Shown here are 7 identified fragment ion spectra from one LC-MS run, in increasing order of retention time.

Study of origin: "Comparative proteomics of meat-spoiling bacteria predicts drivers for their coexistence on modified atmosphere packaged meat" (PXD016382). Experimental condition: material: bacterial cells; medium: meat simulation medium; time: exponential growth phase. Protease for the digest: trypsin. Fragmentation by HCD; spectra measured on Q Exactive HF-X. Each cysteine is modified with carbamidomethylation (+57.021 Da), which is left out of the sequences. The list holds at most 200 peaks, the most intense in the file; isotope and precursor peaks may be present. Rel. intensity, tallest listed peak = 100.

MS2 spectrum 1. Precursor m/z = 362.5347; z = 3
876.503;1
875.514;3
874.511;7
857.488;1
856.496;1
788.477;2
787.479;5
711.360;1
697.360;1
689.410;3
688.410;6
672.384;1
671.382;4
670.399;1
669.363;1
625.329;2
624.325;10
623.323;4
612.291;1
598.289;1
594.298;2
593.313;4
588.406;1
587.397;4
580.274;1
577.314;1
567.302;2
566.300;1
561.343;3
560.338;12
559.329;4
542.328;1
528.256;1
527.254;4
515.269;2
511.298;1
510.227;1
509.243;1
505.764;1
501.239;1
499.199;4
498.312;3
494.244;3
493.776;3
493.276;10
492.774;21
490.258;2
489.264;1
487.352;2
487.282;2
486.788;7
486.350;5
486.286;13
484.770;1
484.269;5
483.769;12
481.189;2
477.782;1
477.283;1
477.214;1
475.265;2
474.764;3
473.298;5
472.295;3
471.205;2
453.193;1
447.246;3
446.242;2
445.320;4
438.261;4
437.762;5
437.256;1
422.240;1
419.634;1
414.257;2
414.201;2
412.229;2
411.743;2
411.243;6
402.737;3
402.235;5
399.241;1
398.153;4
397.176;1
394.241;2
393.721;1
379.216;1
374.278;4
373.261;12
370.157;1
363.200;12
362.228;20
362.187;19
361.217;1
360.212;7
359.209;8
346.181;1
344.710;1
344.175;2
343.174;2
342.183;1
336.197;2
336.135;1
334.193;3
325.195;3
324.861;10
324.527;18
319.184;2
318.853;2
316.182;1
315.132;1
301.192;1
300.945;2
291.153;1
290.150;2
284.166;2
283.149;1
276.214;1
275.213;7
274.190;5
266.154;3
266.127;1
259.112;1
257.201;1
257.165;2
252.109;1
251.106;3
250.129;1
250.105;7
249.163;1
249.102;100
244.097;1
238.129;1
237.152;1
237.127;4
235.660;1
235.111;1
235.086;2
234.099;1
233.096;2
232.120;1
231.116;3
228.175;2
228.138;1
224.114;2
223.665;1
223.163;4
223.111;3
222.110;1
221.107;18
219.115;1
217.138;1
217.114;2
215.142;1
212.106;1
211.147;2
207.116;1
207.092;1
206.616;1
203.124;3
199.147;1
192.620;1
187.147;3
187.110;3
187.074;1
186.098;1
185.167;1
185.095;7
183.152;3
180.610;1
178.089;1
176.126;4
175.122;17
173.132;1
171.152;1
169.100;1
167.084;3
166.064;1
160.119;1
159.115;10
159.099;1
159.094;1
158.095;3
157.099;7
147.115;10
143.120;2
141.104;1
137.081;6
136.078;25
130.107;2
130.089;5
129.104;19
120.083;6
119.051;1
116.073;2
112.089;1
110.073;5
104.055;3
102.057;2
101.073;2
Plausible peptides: {"TYD(-18.01)HTIVVR": "85%"}
Precursor error: +14.5 ppm; Organism: Brochothrix thermosphacta
Peaks accounted for: 175.122 (y1), 274.190 (y2), 373.261 (y3), 486.350 (y4), 587.397 (y5), 411.243 (y7++), 492.774 (y8++), 499.199 (b4), 158.095 (y1-NH3), 257.165 (y2-NH3), 402.235 (y7-H2O++), 483.769 (y8-H2O++), 481.189 (b4-H2O), 237.127 (a2), 471.205 (a4), 336.135 (internal D(-18.01)HT), 398.153 (internal YD(-18.01)H), 110.073 (immonium H), 112.089 (immonium R-NH3), 136.078 (immonium Y), 137.081 (immonium Y iso1), 159.099 (y1-NH3 iso1), 176.126 (y1 iso1), 238.129 (a2 iso1), 402.737 (y7-H2O++ iso1), 411.743 (y7++ iso1), 484.269 (y8-H2O++ iso1), 484.770 (y8-H2O++ iso2), 487.352 (y4 iso1), 493.276 (y8++ iso1), 493.776 (y8++ iso2)

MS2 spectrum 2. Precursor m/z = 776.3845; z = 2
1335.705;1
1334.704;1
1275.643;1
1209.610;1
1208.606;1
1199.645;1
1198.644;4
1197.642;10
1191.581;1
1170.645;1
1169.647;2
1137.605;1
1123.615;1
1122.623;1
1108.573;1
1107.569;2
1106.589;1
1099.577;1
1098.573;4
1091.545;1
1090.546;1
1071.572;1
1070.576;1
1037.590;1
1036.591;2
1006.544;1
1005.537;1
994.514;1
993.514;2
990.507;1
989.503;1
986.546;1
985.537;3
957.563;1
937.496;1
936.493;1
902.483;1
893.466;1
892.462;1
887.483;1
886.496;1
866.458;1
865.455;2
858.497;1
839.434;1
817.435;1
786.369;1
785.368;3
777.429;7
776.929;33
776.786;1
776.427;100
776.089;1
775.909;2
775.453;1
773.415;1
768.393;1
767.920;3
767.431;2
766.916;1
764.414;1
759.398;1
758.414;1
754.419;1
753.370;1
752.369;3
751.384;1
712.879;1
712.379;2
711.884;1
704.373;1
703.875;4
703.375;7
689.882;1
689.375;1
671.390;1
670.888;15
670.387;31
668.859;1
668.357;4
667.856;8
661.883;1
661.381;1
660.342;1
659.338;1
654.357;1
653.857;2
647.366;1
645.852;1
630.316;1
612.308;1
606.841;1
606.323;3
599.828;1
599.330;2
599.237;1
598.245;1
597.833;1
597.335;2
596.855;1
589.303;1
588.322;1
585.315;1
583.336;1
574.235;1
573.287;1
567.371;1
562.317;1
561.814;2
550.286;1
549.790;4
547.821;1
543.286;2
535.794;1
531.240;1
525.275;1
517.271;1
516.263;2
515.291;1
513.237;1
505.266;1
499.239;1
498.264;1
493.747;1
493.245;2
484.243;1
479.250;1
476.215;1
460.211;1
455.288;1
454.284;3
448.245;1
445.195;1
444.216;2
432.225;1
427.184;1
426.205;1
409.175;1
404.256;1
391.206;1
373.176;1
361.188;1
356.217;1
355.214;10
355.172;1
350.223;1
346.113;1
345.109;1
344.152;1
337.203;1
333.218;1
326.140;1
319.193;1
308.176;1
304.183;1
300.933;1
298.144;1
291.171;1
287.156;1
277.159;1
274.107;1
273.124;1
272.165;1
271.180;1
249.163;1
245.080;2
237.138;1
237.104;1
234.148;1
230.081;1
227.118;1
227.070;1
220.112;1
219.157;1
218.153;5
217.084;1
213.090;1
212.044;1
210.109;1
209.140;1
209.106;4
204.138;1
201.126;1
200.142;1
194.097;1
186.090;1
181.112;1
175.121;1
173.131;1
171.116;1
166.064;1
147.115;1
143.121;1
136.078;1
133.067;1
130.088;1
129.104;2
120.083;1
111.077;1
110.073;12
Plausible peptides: {"EDVTNGAIYIN(+0.98)GER": "90%"}
Precursor error: +21.4 ppm; Organism: Brochothrix thermosphacta
Peaks accounted for: 175.121 (y1), 361.188 (y3), 476.215 (y4), 589.303 (y5), 752.369 (y6), 865.455 (y7), 936.493 (y8), 993.514 (y9), 1107.569 (y10), 1208.606 (y11), 245.080 (b2), 344.152 (b3), 445.195 (b4), 1191.581 (b11), 227.070 (b2-H2O), 326.140 (b3-H2O), 427.184 (b4-H2O), 599.237 (b6-NH3), 217.084 (a2), 136.078 (immonium Y), 753.370 (y6 iso1), 866.458 (y7 iso1), 937.496 (y8 iso1), 994.514 (y9 iso1), 1108.573 (y10 iso1), 1209.610 (y11 iso1)

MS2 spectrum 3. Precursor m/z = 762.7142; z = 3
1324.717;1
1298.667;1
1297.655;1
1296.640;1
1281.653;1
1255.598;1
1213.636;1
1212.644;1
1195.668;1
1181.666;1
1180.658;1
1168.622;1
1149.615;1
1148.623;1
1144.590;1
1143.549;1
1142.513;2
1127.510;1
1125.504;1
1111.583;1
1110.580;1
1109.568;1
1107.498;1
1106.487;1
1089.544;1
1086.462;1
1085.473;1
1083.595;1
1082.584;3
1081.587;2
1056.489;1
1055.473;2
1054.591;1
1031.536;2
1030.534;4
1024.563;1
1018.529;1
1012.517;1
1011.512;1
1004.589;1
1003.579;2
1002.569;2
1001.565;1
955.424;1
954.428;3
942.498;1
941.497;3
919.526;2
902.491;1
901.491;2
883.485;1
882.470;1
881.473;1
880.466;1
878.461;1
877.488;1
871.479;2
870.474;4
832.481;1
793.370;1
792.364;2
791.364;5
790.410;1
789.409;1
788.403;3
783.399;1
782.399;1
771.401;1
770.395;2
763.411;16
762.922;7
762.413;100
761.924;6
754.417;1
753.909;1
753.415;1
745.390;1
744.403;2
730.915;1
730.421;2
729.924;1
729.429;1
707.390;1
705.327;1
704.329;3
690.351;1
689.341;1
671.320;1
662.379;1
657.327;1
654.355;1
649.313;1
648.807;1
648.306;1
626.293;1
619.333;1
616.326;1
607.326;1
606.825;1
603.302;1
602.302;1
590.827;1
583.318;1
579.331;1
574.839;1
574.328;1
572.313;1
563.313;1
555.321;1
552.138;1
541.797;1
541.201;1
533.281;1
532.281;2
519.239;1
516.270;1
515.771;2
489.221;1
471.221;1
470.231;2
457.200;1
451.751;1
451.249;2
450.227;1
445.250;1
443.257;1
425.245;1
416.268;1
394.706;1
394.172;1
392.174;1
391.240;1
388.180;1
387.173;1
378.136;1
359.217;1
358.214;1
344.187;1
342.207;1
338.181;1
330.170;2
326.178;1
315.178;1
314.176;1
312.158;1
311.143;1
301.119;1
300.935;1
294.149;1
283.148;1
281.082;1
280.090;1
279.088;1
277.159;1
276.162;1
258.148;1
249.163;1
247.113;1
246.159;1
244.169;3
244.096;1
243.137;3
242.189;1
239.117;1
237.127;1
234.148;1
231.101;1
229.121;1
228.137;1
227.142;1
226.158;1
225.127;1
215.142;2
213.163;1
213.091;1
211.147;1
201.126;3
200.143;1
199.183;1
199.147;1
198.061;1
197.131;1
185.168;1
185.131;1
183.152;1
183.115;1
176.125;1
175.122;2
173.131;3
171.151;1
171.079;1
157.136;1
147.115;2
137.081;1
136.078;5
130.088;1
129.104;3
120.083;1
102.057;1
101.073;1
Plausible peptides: {"THSYISVIELSTYSGDSSNPK via the M+1 peak": "99%"}
Organism: Brochothrix thermosphacta
Peaks accounted for: 147.115 (y1), 244.169 (y2), 358.214 (y3), 445.250 (y4), 532.281 (y5), 704.329 (y7), 791.364 (y8), 954.428 (y9), 1055.473 (y10), 1142.513 (y11), 1255.598 (y12), 239.117 (b2), 489.221 (b4), 602.302 (b5), 689.341 (b6), 788.403 (b7), 394.706 (b7++), 901.491 (b8), 451.249 (b8++), 1030.534 (b9), 515.771 (b9++), 572.313 (b10++), 129.104 (y1-H2O), 130.088 (y1-NH3), 226.158 (y2-H2O), 227.142 (y2-NH3), 519.239 (y10-H2O++), 671.320 (b6-H2O), 770.395 (b7-H2O), 883.485 (b8-H2O), 563.313 (b10-H2O++), 1212.644 (b11-H2O), 606.825 (b11-H2O++), 782.399 (b14-H2O++), 312.158 (internal ELS-H2O), 330.170 (internal ELS), 342.207 (internal VIE), 443.257 (internal IELS), 102.057 (immonium E), 136.078 (immonium Y), 137.081 (immonium Y iso1), 359.217 (y3 iso1), 451.751 (b8++ iso1), 516.270 (b9++ iso1), 533.281 (y5 iso1), 603.302 (b5 iso1), 607.326 (b11-H2O++ iso1), 705.327 (y7 iso1), 771.401 (b7-H2O iso1), 789.409 (b7 iso1), 790.410 (b7 iso2), 792.364 (y8 iso1), 793.370 (y8 iso2), 902.491 (b8 iso1), 955.424 (y9 iso1), 1031.536 (b9 iso1)

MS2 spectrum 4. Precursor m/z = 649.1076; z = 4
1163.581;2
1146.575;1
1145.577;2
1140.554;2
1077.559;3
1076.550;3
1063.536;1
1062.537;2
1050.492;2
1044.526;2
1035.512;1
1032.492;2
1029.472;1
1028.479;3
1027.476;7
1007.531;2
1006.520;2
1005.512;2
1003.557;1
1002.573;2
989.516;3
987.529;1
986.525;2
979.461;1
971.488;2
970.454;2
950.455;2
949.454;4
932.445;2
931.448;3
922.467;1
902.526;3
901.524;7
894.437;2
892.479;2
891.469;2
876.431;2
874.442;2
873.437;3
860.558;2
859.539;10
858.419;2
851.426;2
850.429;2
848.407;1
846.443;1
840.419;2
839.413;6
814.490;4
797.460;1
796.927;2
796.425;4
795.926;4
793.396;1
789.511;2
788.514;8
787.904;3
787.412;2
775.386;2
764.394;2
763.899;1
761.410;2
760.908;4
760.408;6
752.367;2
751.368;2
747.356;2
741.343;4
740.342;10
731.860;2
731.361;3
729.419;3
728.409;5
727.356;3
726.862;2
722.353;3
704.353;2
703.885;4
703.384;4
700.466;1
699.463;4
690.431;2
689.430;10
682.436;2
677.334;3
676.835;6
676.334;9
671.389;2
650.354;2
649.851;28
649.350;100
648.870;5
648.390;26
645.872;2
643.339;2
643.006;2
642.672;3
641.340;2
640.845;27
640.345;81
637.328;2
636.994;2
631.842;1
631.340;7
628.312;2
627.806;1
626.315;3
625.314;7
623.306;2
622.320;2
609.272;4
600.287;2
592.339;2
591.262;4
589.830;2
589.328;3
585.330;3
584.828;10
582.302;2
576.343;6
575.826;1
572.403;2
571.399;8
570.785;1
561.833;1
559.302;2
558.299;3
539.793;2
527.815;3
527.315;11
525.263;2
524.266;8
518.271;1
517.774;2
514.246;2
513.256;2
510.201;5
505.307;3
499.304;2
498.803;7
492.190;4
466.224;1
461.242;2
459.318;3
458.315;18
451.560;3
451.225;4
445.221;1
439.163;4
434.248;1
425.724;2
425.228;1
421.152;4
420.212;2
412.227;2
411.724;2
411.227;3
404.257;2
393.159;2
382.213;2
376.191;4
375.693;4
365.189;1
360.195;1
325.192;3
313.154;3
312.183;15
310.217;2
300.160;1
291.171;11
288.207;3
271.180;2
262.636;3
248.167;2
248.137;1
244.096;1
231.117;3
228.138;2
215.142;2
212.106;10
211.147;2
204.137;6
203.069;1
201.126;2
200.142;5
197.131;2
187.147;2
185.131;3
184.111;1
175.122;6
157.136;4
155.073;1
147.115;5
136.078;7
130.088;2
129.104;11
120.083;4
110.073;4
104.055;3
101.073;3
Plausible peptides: {"AKVETNAIHNVLDNATSDQLGLIR via the M+1 peak": "99%"}
Peaks accounted for: 175.122 (y1), 288.207 (y2), 458.315 (y4), 571.399 (y5), 699.463 (y6), 814.490 (y7), 901.524 (y8), 1002.573 (y9), 200.142 (b2), 539.793 (b10++), 360.195 (b10+++), 589.328 (b11++), 645.872 (b12++), 703.384 (b13++), 760.408 (b14++), 795.926 (b15++), 271.180 (y2-NH3), 682.436 (y6-NH3), 797.460 (y7-NH3), 411.227 (b4-NH3), 787.412 (b15-NH3++), 101.073 (immonium Q), 110.073 (immonium H), 412.227 (b4-NH3 iso1), 459.318 (y4 iso1), 572.403 (y5 iso1), 589.830 (b11++ iso1), 700.466 (y6 iso1), 703.885 (b13++ iso1), 760.908 (b14++ iso1), 761.410 (b14++ iso2), 796.425 (b15++ iso1), 796.927 (b15++ iso2), 902.526 (y8 iso1)

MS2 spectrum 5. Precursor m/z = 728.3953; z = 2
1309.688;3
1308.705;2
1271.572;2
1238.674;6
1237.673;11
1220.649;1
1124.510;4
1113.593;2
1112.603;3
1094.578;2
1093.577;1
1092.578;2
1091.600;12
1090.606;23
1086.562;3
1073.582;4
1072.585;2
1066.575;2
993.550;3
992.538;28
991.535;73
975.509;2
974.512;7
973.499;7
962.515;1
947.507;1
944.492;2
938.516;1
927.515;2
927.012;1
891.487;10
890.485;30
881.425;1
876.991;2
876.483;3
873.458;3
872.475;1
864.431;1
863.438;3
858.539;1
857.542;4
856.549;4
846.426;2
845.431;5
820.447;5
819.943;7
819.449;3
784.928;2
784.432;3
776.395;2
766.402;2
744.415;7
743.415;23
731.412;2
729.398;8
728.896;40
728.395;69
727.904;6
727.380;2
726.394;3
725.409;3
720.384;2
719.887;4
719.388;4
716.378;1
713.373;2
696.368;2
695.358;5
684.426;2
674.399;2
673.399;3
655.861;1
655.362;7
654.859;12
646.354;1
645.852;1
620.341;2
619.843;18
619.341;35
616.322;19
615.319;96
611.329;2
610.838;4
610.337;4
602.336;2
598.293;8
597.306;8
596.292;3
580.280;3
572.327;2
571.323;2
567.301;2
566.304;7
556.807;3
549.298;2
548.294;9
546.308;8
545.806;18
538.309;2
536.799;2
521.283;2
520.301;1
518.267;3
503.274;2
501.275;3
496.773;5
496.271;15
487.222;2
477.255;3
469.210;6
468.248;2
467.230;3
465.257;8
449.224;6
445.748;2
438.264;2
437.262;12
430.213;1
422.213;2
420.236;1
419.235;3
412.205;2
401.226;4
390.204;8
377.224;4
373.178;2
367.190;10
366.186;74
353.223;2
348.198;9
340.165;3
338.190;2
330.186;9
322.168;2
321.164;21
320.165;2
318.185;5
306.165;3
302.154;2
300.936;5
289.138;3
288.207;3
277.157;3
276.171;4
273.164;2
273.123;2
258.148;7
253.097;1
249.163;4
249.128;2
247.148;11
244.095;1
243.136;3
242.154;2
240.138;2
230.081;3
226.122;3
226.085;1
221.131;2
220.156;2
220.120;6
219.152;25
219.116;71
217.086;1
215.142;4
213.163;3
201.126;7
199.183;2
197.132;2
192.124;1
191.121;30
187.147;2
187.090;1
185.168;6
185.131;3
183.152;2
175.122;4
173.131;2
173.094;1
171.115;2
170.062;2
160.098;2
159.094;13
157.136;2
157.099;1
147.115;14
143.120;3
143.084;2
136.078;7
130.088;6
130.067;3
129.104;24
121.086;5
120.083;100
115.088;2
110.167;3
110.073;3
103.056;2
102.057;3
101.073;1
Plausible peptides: {"FAFVTFKPQNEK": "99%"}
Precursor error: +13.9 ppm
Peaks accounted for: 147.115 (y1), 390.204 (y3), 518.267 (y4), 615.319 (y5), 743.415 (y6), 890.485 (y7), 445.748 (y7++), 991.535 (y8), 496.271 (y8++), 1090.606 (y9), 545.806 (y9++), 1237.673 (y10), 619.341 (y10++), 1308.705 (y11), 654.859 (y11++), 219.116 (b2), 366.186 (b3), 465.257 (b4), 566.304 (b5), 713.373 (b6), 1309.688 (b11), 129.104 (y1-H2O), 130.088 (y1-NH3), 258.148 (y2-H2O), 373.178 (y3-NH3), 597.306 (y5-H2O), 598.293 (y5-NH3), 725.409 (y6-H2O), 726.394 (y6-NH3), 872.475 (y7-H2O), 873.458 (y7-NH3), 1072.585 (y9-H2O), 1073.582 (y9-NH3), 536.799 (y9-H2O++), 1220.649 (y10-NH3), 610.337 (y10-H2O++), 645.852 (y11-H2O++), 548.294 (b5-H2O), 191.121 (a2), 338.190 (a3), 437.262 (a4), 538.309 (a5), 719.388 (parent-H2O++), 728.395 (parent++), 173.131 (internal VT-CO), 201.126 (internal VT), 219.152 (internal FV-CO), 221.131 (internal TF-CO), 226.085 (internal NE-H2O), 226.122 (internal PQ), 244.095 (internal NE), 247.148 (internal FV), 249.128 (internal TF), 318.185 (internal AFV), 330.186 (internal FVT-H2O), 340.165 (internal PQN), 348.198 (internal FVT), 377.224 (internal TFK), 419.235 (internal AFVT), 469.210 (internal PQNE), 101.073 (immonium Q), 102.057 (immonium E), 120.083 (immonium F), 121.086 (immonium F iso1), 192.124 (a2 iso1), 220.120 (b2 iso1), 220.156 (internal FV-CO iso1), 367.190 (b3 iso1), 420.236 (internal AFVT iso1), 438.264 (a4 iso1), 496.773 (y8++ iso1), 546.308 (y9++ iso1), 549.298 (b5-H2O iso1), 610.838 (y10-H2O++ iso1), 616.322 (y5 iso1), 619.843 (y10++ iso1), 620.341 (y10++ iso2), 646.354 (y11-H2O++ iso1), 655.362 (y11++ iso1), 655.861 (y11++ iso2), 719.887 (parent-H2O++ iso1), 720.384 (parent-H2O++ iso2), 728.896 (parent++ iso1), 729.398 (parent++ iso2), 744.415 (y6 iso1), 891.487 (y7 iso1), 992.538 (y8 iso1), 993.550 (y8 iso2), 1091.600 (y9 iso1), 1238.674 (y10 iso1)

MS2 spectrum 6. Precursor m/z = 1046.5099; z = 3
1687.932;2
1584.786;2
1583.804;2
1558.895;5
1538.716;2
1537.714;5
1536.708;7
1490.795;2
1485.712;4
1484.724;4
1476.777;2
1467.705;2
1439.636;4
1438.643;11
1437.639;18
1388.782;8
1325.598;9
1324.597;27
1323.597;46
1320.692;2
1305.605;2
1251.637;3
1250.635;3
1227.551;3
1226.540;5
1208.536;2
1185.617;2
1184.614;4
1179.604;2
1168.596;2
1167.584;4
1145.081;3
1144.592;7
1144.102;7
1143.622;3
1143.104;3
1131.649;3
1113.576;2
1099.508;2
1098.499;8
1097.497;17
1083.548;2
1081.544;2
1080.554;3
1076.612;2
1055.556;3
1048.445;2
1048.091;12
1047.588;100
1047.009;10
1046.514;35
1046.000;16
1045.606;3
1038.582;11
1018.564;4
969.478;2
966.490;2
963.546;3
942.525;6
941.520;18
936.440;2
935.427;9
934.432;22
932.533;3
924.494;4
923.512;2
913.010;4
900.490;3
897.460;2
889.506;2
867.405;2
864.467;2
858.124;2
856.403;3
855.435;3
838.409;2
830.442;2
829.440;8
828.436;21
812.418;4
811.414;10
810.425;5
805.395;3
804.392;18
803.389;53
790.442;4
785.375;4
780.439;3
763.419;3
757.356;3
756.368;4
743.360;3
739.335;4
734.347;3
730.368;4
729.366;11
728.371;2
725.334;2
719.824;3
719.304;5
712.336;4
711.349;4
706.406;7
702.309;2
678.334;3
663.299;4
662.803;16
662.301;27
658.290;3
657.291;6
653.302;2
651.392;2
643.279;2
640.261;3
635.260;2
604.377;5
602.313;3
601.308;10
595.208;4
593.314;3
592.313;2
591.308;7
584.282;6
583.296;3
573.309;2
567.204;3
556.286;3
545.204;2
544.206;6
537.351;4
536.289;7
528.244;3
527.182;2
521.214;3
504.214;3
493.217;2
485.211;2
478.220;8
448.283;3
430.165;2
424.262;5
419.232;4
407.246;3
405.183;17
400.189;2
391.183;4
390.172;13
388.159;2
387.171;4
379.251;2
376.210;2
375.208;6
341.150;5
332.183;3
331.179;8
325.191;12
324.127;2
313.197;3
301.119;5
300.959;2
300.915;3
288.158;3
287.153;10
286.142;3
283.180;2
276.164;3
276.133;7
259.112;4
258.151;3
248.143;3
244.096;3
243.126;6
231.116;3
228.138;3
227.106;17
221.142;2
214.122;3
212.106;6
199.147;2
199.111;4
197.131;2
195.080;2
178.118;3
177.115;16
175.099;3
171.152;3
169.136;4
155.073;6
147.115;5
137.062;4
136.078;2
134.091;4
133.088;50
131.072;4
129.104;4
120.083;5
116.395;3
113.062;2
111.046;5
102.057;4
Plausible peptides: {"QFEPVQVLNENGEVVNP(+15.99)EYMPDLSDEK via the M+2 peak": "99%"}
Organism: Brochothrix thermosphacta
Peaks accounted for: 147.115 (y1), 391.183 (y3), 478.220 (y4), 591.308 (y5), 803.389 (y7), 934.432 (y8), 1097.497 (y9), 1226.540 (y10), 405.183 (b3), 601.308 (b5), 729.366 (b6), 828.436 (b7), 941.520 (b8), 1184.614 (b10), 1484.724 (b13), 1583.804 (b14), 129.104 (y1-H2O), 258.151 (y2-H2O), 287.153 (y5-H2O++), 785.375 (y7-H2O), 1208.536 (y10-H2O), 259.112 (b2-NH3), 387.171 (b3-H2O), 388.159 (b3-NH3), 485.211 (b4-NH3), 583.296 (b5-H2O), 584.282 (b5-NH3), 711.349 (b6-H2O), 712.336 (b6-NH3), 810.425 (b7-H2O), 811.414 (b7-NH3), 923.512 (b8-H2O), 924.494 (b8-NH3), 1167.584 (b10-NH3), 1467.705 (b13-NH3), 248.143 (a2), 573.309 (a5), 286.142 (internal GEV), 301.119 (internal ENG), 325.191 (internal PVQ), 400.189 (internal NGEV), 424.262 (internal PVQV), 430.165 (internal ENGE), 521.214 (internal EYMP), 651.392 (internal PVQVLN), 102.057 (immonium E), 120.083 (immonium F), 136.078 (immonium Y), 592.313 (y5 iso1), 593.314 (y5 iso2), 602.313 (b5 iso1), 730.368 (b6 iso1), 804.392 (y7 iso1), 805.395 (y7 iso2), 812.418 (b7-NH3 iso1), 829.440 (b7 iso1), 830.442 (b7 iso2), 935.427 (y8 iso1), 942.525 (b8 iso1), 1098.499 (y9 iso1), 1099.508 (y9 iso2), 1168.596 (b10-NH3 iso1), 1185.617 (b10 iso1), 1227.551 (y10 iso1)

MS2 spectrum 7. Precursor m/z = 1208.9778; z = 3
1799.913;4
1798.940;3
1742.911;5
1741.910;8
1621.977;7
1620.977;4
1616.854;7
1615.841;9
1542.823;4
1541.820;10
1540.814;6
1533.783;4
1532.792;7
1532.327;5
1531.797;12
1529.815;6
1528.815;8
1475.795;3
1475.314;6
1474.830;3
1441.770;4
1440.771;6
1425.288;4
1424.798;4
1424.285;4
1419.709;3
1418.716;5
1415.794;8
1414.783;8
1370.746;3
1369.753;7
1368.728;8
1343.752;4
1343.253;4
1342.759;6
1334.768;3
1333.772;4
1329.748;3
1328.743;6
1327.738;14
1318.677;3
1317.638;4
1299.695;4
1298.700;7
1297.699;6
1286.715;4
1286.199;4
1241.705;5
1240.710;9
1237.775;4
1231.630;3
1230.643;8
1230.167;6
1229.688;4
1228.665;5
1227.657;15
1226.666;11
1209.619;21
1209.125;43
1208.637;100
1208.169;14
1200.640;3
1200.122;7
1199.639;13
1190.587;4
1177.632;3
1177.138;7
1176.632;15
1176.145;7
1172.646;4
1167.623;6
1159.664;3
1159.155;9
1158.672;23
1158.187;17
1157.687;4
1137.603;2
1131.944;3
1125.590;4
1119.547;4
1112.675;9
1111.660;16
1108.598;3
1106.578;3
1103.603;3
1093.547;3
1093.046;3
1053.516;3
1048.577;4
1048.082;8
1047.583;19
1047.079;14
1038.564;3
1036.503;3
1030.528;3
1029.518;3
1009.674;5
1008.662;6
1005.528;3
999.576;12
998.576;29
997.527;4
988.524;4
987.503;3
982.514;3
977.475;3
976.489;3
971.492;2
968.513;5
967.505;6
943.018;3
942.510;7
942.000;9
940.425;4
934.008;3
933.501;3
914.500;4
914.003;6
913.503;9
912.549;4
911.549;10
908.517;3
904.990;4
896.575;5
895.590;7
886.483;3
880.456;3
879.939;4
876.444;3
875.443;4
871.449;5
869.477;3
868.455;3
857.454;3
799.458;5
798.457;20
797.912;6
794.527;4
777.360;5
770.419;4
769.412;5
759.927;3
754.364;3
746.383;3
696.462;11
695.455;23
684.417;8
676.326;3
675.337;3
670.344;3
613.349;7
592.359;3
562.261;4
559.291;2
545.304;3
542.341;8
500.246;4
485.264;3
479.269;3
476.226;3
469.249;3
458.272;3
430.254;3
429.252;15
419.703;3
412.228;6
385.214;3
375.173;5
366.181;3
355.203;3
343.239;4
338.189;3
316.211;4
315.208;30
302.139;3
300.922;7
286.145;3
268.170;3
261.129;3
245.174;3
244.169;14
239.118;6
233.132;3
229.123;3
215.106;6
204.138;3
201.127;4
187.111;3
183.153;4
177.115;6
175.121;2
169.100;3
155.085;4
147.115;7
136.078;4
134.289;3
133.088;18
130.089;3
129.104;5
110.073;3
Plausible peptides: {"VDSPYNTYLIDHLPIGPISNSSELSINAALNPAK via the M+1 peak": "98%"}
Peaks accounted for: 147.115 (y1), 315.208 (y3), 429.252 (y4), 542.341 (y5), 684.417 (y7), 798.457 (y8), 911.549 (y9), 998.576 (y10), 1111.660 (y11), 1240.710 (y12), 1327.738 (y13), 1414.783 (y14), 1528.815 (y15), 1615.841 (y16), 913.503 (y18++), 942.000 (y19++), 1047.079 (y21++), 1103.603 (y22++), 1229.688 (y24++), 1286.199 (y25++), 1342.759 (y26++), 1424.285 (y27++), 1474.830 (y28++), 215.106 (b2), 302.139 (b3), 562.261 (b5), 777.360 (b7), 940.425 (b8), 1053.516 (b9), 1741.910 (b15), 871.449 (b15++), 1798.940 (b16), 1541.820 (b29++), 129.104 (y1-H2O), 130.089 (y1-NH3), 201.127 (y2-NH3), 412.228 (y4-NH3), 904.990 (y18-NH3++), 933.501 (y19-NH3++), 1038.564 (y21-NH3++), 1333.772 (y26-H2O++), 187.111 (a2), 1208.637 (parent+++), 268.170 (internal PIG), 355.203 (internal GPIS), 366.181 (internal IDH), 375.173 (internal PYN), 479.269 (internal LIDH), 110.073 (immonium H), 136.078 (immonium Y), 316.211 (y3 iso1), 430.254 (y4 iso1), 799.458 (y8 iso1), 912.549 (y9 iso1), 914.003 (y18++ iso1), 914.500 (y18++ iso2), 934.008 (y19-NH3++ iso1), 999.576 (y10 iso1), 1047.583 (y21++ iso1), 1048.082 (y21++ iso2), 1048.577 (y21++ iso3), 1241.705 (y12 iso1), 1328.743 (y13 iso1), 1329.748 (y13 iso2), 1343.253 (y26++ iso1), 1343.752 (y26++ iso2), 1415.794 (y14 iso1), 1424.798 (y27++ iso1), 1425.288 (y27++ iso2), 1529.815 (y15 iso1), 1616.854 (y16 iso1), 1742.911 (b15 iso1)